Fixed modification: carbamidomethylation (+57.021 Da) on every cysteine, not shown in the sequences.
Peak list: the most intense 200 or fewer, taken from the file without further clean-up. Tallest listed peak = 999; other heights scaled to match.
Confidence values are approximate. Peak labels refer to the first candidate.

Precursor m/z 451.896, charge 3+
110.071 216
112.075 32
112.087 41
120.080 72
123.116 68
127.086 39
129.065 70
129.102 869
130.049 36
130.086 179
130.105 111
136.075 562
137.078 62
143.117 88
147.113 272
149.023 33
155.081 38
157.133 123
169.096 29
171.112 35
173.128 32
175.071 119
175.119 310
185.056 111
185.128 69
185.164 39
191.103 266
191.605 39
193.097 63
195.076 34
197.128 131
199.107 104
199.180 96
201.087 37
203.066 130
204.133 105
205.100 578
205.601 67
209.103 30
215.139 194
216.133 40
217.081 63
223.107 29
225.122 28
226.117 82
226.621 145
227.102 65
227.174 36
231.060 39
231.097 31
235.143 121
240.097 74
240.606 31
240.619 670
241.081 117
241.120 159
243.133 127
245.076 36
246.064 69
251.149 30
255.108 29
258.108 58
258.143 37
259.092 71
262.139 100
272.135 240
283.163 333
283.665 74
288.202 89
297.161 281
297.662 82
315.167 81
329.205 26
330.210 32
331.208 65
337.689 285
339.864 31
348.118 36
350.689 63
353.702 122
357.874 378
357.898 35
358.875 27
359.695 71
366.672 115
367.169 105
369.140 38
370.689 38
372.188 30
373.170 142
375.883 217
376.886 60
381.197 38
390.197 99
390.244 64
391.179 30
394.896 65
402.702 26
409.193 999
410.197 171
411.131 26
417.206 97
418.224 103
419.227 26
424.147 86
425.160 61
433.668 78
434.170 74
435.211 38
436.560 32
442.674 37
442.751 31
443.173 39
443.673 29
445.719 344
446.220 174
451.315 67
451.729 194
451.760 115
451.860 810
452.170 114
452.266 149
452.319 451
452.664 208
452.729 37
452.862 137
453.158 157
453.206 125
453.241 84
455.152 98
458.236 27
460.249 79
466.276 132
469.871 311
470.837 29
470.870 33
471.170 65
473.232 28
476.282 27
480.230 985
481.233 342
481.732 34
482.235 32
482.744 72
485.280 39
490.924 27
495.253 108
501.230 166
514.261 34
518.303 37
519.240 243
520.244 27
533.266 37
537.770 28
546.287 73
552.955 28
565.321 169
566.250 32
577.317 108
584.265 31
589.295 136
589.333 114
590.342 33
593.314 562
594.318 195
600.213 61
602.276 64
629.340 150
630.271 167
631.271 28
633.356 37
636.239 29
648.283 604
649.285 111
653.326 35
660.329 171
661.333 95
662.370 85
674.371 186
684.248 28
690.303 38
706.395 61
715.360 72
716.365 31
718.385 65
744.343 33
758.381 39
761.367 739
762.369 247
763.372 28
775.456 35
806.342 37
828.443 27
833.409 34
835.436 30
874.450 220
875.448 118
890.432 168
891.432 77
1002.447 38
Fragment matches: 147.113 = y1; 262.139 = y2; 390.197 = y3; 519.240 = y4; 648.283 = y5; 761.367 = y6; 874.450 = y7; 272.135 = b2; 409.193 = b3; 205.100 = b3 2+; 480.230 = b4; 240.619 = b4 2+; 593.314 = b5; 297.161 = b5 2+; 706.395 = b6; 353.702 = b6 2+; 835.436 = b7; 418.224 = b7 2+; 482.744 = b8 2+; 129.102 = y1-H2O; 130.086 = y1-NH3; 372.188 = y3-H2O; 373.170 = y3-NH3; 501.230 = y4-H2O; 630.271 = y5-H2O; 744.343 = y6-NH3; 533.266 = y9-NH3 2+; 255.108 = b2-NH3; 391.179 = b3-H2O; 537.770 = b9-H2O 2+; 381.197 = a3; 565.321 = a5; 157.133 = internal AL-CO; 185.128 = internal AL; 199.180 = internal LL-CO; 209.103 = internal HA; 215.139 = internal LE-CO; 225.122 = internal LE-H2O; 227.174 = internal LL; 231.097 = internal EE-CO; 240.097 = internal EQ-H2O; 241.081 = internal EE-H2O; 243.133 = internal LE; 258.108 = internal EQ; 259.092 = internal EE; 110.071 = imm. H; 112.087 = imm. R-NH3; 130.105 = y1-H2O isotope; 205.601 = b3 2+ isotope; 241.120 = b4 2+ isotope; 297.662 = b5 2+ isotope; 410.197 = b3 isotope; 481.233 = b4 isotope; 482.235 = b4 2nd isotope; 520.244 = y4 isotope; 594.318 = b5 isotope; 631.271 = y5-H2O isotope; 649.285 = y5 isotope; 762.369 = y6 isotope; 763.372 = y6 2nd isotope; 875.448 = y7 isotope
Likeliest peptide: RDHALLEEQS(fo)K (confidence 90%)
Mods: formylation on S10
Formula: C56H92N18O21
Backbone bonds with an ion: 9 of 10
Species: Homo sapiens
Precursor neutral mass: 1352.666 Da
Residues the ladder does not order: R1-D2

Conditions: Sample organism: Homo sapiens. Sample conditions: material: laser-microdissected glomeruli from FFPE kidney allograft biopsy. enzyme=trypsin. The measurements were made on Orbitrap Fusion Lumos.